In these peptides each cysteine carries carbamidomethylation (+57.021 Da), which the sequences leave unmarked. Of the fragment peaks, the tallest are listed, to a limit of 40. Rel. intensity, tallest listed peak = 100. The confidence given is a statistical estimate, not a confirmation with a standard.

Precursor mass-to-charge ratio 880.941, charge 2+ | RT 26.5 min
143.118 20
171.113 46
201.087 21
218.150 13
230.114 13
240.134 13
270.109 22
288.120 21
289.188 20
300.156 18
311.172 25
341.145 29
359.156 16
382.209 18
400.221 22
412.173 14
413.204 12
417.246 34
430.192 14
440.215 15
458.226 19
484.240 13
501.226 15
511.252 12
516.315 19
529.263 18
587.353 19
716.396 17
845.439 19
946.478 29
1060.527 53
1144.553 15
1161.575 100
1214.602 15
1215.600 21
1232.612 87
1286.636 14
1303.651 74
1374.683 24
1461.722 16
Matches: {"VAESAAATNTEEAVQAAK": 0.99}
Modifications: none; Molecular formula: C72H121N21O30; Theoretical neutral mass: 1759.8588 Da; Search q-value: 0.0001; Neutral mass: 1759.867 Da
Matched peaks:
143.118,a2+
171.113,b2+
201.087,internal AE
218.150,y2+
230.114,internal SAA
270.109,internal AES-H2O
288.120,internal AES
289.188,y3+
300.156,b3+
359.156,internal AESA
400.221,y4-NH3+
417.246,y4+
440.215,b5-H2O+
458.226,b5+
511.252,b6-H2O+
516.315,y5+
529.263,b6+
587.353,y6+
716.396,y7+
845.439,y8+
946.478,y9+
1060.527,y10+
1144.553,y11-NH3+
1161.575,y11+
1214.602,y12-H2O+
1215.600,y12-H2O+ isotope
1232.612,y12+
1286.636,y13-NH3+
1303.651,y13+
1374.683,y14+
1461.722,y15+

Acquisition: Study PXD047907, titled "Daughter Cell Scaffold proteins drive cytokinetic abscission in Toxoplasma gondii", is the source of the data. Organism(s): Toxoplasma gondii GT1. The study characterises Daughter Cell Scaffold proteins (DCS1, DCS2, PP2A-B2/DCS3) needed for cytokinetic abscission in Toxoplasma gondii tachyzoites. HA-tagged auxin-degradable strains and the parental Tir1 strain were used in anti-HA co-immunoprecipitations, with input and bound fractions analysed by mass spectrometry to find interacting partners. Recorded for this sample: material: tachyzoites. Digestion: trypsin. Source instrument: Q Exactive.